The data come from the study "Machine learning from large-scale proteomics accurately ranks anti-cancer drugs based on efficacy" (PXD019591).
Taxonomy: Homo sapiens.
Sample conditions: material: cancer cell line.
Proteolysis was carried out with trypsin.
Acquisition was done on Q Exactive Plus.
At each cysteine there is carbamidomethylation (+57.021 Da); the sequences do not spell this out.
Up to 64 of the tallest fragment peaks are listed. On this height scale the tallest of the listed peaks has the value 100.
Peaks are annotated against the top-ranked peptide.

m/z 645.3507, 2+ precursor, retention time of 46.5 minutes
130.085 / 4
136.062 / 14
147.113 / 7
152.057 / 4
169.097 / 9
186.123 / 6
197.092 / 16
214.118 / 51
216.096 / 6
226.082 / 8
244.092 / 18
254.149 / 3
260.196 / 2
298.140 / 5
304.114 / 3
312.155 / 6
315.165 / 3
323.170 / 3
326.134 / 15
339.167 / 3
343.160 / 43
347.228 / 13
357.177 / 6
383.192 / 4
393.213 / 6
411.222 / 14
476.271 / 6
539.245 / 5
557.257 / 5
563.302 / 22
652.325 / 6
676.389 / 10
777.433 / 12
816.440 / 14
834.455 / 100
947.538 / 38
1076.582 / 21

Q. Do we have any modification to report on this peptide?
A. Negative.

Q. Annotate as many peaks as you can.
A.
y1 +K 147.113
y2 +L 260.196
y3 +S 347.228
y4 +E 476.271
b2 +QD 244.092
b3 +L 357.177
y1-NH3 130.085
b2-H2O 226.082
b3-H2O 339.167
a2 216.096

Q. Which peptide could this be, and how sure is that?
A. QDLSKEIESLK
Chance of being right: 99%

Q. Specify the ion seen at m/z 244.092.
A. You are looking at b2 at m/z 244.092, which corresponds to the first 2 residues (QD), charge 1+.

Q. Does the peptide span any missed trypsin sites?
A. Yes: after K5 (1 in all).

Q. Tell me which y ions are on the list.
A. y1, y2, y3 and y4.

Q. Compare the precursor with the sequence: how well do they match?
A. The theoretical value, m/z 645.3510, yields a relative error of -0.5 ppm.